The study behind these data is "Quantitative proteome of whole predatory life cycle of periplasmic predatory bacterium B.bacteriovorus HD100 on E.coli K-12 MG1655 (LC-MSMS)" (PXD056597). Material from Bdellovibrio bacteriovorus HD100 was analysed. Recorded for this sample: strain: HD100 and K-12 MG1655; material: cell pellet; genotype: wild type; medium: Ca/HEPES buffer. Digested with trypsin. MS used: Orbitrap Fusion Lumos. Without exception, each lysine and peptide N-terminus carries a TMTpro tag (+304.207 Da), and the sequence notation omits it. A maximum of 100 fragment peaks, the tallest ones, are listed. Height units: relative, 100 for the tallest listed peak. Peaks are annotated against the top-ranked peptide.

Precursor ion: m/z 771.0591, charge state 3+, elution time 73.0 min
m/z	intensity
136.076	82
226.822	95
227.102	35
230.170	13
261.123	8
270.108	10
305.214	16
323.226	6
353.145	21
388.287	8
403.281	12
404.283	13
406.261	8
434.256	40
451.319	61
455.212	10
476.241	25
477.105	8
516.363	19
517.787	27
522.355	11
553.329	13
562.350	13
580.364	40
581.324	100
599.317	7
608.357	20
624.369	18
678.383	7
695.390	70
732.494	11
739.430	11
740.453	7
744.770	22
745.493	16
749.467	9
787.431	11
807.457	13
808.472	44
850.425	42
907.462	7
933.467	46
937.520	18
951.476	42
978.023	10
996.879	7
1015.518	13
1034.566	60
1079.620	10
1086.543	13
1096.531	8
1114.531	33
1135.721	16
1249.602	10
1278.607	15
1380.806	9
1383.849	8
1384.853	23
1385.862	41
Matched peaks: y1 at 451.319 | y2 at 580.364 | y3 at 695.390 | y4 at 808.472 | y5 at 937.520 | y6 at 1034.566 | y6(2+) at 517.787 | y7(2+) at 599.317 | b1 at 434.256 | b2 at 581.324 | b3 at 678.383 | b5 at 850.425 | b6 at 951.476 | b7 at 1114.531 | y2-18 at 562.350 | b6-18 at 933.467 | b7-18 at 1096.531 | a1 at 406.261 | a2 at 553.329 | a7 at 1086.543 | internal-PE at 227.102 | internal-YP at 261.123 | internal-PGD at 270.108 | internal-PEID at 455.212 | imm(Y) at 136.076 | whole tag at 305.214
Hits:
1. EFPGDTYYPEIDEK [0.99]
PTMs: only the fixed ones; Molecular formula: C94[13C]14H157N17[15N]4O34; Monoisotopic mass: 2310.1553 Da; Precursor error: +0.1 ppm; Matched intensity: 61%; Backbone bonds with an ion: 12 of 13; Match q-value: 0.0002; Protein: Dihydrofolate reductase (folA, Q6MID1); Observed mass: 2310.155 Da; Order not fixed by the main ion series: G4-D5